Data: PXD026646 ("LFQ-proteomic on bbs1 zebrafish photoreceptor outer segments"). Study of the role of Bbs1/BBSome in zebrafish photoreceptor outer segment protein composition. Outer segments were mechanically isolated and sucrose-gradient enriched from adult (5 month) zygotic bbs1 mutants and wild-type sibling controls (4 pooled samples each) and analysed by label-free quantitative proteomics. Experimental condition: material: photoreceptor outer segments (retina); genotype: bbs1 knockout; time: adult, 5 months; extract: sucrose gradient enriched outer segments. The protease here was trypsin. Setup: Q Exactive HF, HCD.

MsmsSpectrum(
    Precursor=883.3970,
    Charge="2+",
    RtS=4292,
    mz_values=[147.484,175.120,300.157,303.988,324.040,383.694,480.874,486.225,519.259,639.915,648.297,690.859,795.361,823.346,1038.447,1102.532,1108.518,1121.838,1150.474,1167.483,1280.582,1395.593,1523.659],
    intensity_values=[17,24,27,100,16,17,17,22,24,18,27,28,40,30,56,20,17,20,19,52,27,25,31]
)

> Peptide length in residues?
Its length is 16 residues.

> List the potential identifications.
LEGADLENEFESAADR, very strong

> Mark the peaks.
175.120 y1 | 300.157 b3 | 486.225 b5 | 519.259 y5 | 648.297 y6 | 795.361 y7 | 1038.447 y9 | 1150.474 y10-NH3 | 1167.483 y10 | 1280.582 y11 | 1395.593 y12 | 1523.659 y14

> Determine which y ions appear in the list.
y1, y5, y6, y7, y9, y10, y11, y12 and y14.

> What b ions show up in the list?
b3 and b5.

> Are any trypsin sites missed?
There are none.